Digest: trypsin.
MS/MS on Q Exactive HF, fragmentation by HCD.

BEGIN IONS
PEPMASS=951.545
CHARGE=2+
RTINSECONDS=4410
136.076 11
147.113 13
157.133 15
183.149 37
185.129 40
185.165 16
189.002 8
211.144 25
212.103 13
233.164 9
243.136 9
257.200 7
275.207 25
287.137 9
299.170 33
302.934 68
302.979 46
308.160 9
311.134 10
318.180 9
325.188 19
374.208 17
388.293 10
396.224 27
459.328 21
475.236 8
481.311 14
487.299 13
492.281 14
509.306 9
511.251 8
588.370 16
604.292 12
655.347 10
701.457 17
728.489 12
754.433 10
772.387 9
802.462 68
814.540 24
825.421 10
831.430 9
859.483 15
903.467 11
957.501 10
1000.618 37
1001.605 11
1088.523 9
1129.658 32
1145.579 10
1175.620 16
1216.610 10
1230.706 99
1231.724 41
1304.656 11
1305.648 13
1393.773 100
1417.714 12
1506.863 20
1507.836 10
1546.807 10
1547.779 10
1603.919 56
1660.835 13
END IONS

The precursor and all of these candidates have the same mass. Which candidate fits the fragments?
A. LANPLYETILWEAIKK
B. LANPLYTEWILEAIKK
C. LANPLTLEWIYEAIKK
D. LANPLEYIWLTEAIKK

Final answer: B, LANPLYTEWILEAIKK.

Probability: 0.99
Marked peaks: 136.076: imm Y, 147.113: y1, 157.133: a2, 183.149: internal PL-CO, 185.129: b2, 211.144: internal PL, 212.103: internal NP, 243.136: internal LE, 275.207: y2, 299.170: b3, 325.188: internal NPL, 374.208: internal PLY, 388.293: y3, 396.224: b4, 459.328: y4, 481.311: a5, 492.281: b5-NH3, 509.306: b5, 588.370: y5, 655.347: b6-NH3, 701.457: y6, 802.462: y13++, 814.540: y7, 859.483: y14++, 1000.618: y8, 1088.523: b9, 1129.658: y9, 1230.706: y10, 1393.773: y11, 1506.863: y12, 1603.919: y13